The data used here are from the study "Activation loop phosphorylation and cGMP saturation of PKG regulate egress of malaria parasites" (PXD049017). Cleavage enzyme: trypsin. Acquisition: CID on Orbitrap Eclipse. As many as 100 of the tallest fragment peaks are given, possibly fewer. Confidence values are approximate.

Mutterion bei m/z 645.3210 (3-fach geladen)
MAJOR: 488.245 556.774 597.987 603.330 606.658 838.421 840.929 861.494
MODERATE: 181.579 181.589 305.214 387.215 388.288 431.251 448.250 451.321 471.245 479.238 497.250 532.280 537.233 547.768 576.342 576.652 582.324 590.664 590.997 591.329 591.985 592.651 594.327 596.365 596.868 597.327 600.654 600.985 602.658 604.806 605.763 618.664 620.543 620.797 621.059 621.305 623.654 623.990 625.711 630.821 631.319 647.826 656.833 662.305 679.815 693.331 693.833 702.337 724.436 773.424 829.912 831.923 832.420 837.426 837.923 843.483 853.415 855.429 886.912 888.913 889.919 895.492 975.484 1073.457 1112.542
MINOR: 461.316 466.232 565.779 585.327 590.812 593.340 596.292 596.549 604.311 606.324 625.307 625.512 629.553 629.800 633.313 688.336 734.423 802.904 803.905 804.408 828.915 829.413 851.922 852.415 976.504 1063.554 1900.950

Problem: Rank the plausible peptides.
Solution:
* [+304.2071]-RDNT[+79.9663]SDHIC[+57.0215]K[+304.2071], almost certain, 99%

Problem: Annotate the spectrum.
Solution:
b6-H3PO4 2+ 488.245
y4 861.494
b7-H3PO4 2+ 556.774
y4 2+ 431.251
b6 2+ 537.233
y1 451.321
y3 724.436
b6-H3PO4 975.484
b2 576.342
y6 2+ 532.280
tag ion 305.214
b6 1073.457
b4-H3PO4 773.424
b8 2+ 662.305
y4-H2O 843.483
b4-H3PO4 2+ 387.215
y8-H3PO4 2+ M+1 631.319
y8-H3PO4 2+ 630.821
y8 2+ 679.815
b9-H3PO4 2+ M+1 693.833
y2-NH3 594.327
b9-H3PO4 2+ 693.331
b7-H3PO4 1112.542
b7 2+ 605.763
y2-H2O 593.340
y6 1063.554
b1 461.316
y9-H3PO4 2+ 688.336